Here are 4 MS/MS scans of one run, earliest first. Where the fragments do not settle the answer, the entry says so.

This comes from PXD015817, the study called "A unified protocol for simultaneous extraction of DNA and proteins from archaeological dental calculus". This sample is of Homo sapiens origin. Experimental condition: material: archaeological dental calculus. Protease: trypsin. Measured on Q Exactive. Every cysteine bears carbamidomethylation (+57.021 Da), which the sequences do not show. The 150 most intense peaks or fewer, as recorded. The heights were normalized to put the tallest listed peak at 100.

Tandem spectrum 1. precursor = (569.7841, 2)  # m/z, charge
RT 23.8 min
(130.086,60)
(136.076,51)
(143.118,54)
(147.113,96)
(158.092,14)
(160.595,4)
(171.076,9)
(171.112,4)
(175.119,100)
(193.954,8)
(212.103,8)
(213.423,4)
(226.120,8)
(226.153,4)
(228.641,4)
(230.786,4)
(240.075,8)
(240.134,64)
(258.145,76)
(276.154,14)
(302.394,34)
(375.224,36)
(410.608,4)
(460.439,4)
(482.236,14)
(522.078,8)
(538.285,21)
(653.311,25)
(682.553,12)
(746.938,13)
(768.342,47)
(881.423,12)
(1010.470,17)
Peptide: KQ(deam)IN(deam)DYVEK
Conf.: very high
Not ruled out: none
Formula: C50H79N11O19 | Bond coverage: 8 of 8 | Protein match: Alpha-1-antitrypsin (SERPINA1, P01009) | Measured neutral mass: 1137.554 Da | Order taken from the database: none
Fragment assignments: 130.09 [y1-NH3]; 136.08 [imm(Y)]; 147.11 [y1]; 240.13 [b2-H2O]; 258.15 [b2]; 276.15 [y2]; 375.22 [y3]; 538.29 [y4]; 653.31 [y5]; 768.34 [y6]; 881.42 [y7]; 1010.47 [y8]

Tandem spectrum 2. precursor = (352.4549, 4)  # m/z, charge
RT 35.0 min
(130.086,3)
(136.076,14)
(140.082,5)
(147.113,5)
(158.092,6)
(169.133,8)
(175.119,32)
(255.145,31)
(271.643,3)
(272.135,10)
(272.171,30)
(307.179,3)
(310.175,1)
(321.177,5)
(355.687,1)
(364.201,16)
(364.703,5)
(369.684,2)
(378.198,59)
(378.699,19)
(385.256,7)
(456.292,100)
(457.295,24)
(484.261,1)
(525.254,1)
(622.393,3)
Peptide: RN(deam)RNVNPVALPR
Conf.: moderate
Not ruled out: RNRN(deam)VNPVALPR - very low
The peaks do not settle the modification site.
Protein match: Cathepsin G (CTSG, P08311) | Measured neutral mass: 1405.790 Da
Fragment assignments (first sequence): 158.09 [y1-NH3]; 175.12 [y1]; 255.15 [y2-NH3]; 271.64 [b4++]; 272.14 [b2]; 272.17 [y2]; 321.18 [b5++]; 369.68 [b6-NH3++]; 378.20 [b6++]; 378.70 [b6++ isotope]; 385.26 [y3]; 456.29 [y4]; 457.30 [y4 isotope]; 484.26 [RNVN internal]; 525.25 [b4-NH3]

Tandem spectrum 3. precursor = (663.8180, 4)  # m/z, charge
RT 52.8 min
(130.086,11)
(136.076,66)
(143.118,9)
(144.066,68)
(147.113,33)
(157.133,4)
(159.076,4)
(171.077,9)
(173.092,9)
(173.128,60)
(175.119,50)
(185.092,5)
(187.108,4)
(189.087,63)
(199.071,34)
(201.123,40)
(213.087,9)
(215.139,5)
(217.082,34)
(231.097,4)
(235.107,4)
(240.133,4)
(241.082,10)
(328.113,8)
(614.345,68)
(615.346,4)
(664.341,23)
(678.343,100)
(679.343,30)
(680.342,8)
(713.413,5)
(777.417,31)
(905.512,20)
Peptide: DTEEEDFHVDQVTTVKVPM(ox)MKR as its M+2 isotope
Conf.: very low
Not ruled out: DTEEEDFHVDQVTTVKVPMM(ox)KR as its M+2 isotope - very low; DTEEEDFHVDQVTTVKVP(ox)MMKR as its M+2 isotope - very low
The peaks do not settle the modification site.
Measured neutral mass: 2651.243 Da (M+2 peak)
Fragment assignments (first sequence): 173.13 [VT-CO internal]; 175.12 [y1]; 189.09 [a2]; 199.07 [b2-H2O]; 201.12 [VT internal]; 213.09 [TE-H2O internal]; 217.08 [b2]; 231.10 [TE internal]; 328.11 [b3-H2O]; 614.35 [y5-CH4SO]; 615.35 [y5-CH4SO isotope]; 678.34 [y5]; 679.34 [y5 isotope]; 680.34 [y5 2nd isotope]; 713.41 [y6-CH4SO]; 777.42 [y6]; 905.51 [y7]

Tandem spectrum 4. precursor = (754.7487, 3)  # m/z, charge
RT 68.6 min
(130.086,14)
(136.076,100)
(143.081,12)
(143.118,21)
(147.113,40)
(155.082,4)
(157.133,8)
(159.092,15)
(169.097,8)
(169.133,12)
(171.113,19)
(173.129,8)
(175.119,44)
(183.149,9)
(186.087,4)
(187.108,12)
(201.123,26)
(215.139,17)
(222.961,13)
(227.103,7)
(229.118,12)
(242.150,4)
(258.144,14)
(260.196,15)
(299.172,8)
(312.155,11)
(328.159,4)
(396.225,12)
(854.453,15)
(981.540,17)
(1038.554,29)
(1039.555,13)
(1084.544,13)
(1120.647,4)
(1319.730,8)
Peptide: AAQGLLACGVAQGALRSNYVLK as its M+2 isotope
Conf.: high
Not ruled out: none
Formula: C98H166N30O29S | Bond coverage: 6 of 21 | Protein match: Peptidoglycan recognition protein 1 (PGLYRP1, O75594) | Measured neutral mass: 2261.224 Da (M+2 peak) | Order taken from the database: Q3-G4, L5-V10, A11-Q12, G13-V20
Fragment assignments: 130.09 [y1-NH3]; 136.08 [imm(Y)]; 143.08 [b2]; 147.11 [y1]; 242.15 [GAL internal]; 260.20 [y2]; 299.17 [QGL internal]; 328.16 [b4]; 1120.65 [y10]; 1319.73 [y12]